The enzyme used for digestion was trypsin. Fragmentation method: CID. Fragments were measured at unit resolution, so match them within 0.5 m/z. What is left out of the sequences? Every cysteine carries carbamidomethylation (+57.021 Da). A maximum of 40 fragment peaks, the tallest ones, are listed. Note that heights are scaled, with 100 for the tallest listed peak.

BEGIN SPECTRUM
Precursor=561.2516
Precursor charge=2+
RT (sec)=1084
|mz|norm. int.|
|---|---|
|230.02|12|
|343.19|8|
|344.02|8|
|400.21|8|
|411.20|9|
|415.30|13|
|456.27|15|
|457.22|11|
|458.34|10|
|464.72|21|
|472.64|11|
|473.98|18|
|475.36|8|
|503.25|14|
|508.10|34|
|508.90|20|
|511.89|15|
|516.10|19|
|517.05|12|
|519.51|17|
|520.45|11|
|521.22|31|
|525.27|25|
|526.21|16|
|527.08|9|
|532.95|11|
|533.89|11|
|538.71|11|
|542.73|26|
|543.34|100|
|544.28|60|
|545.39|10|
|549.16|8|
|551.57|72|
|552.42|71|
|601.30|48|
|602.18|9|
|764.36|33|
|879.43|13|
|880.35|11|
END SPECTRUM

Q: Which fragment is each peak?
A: 343.19 -> y3; 400.21 -> y4; 457.22 -> y5; 503.25 -> b6-18; 521.22 -> b6; 532.95 -> y12^2+; 544.28 -> y6; 545.39 -> y6 M+1; 601.30 -> y7; 602.18 -> y7 M+1; 764.36 -> y8; 879.43 -> y9

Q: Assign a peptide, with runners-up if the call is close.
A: GGGADYGSGGPAR
Chance of being right: 99%